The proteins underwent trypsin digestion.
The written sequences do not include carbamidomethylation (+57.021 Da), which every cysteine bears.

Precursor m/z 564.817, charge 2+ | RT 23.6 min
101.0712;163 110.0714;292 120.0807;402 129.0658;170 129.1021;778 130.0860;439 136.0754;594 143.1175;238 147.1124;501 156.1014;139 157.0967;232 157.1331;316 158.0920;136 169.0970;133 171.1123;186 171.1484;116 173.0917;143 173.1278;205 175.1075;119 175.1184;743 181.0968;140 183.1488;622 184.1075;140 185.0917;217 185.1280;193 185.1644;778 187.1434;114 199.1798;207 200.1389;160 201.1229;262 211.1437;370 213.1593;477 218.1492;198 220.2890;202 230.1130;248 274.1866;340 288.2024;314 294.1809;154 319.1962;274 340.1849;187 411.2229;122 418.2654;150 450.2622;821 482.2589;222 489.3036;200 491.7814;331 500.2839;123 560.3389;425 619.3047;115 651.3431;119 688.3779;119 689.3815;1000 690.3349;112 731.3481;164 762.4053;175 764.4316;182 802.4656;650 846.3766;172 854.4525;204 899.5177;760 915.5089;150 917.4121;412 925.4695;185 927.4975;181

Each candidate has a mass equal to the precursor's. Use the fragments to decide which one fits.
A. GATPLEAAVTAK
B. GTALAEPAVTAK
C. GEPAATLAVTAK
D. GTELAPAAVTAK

GATPLEAAVTAK (A).

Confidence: 0.99
Peak annotations:
mz,ion
101.0712,a2
129.0658,b2
129.1021,y1-H2O
130.0860,y1-NH3
147.1124,y1
200.1389,y2-H2O
201.1229,y2-NH3
218.1492,y2
230.1130,b3
319.1962,y3
340.1849,int(PLE)
411.2229,int(PLEA)
418.2654,y4
450.2622,y9(2+)
482.2589,int(PLEAA)
489.3036,y5
491.7814,y10-H2O(2+)
560.3389,y6
689.3815,y7
802.4656,y8
899.5177,y9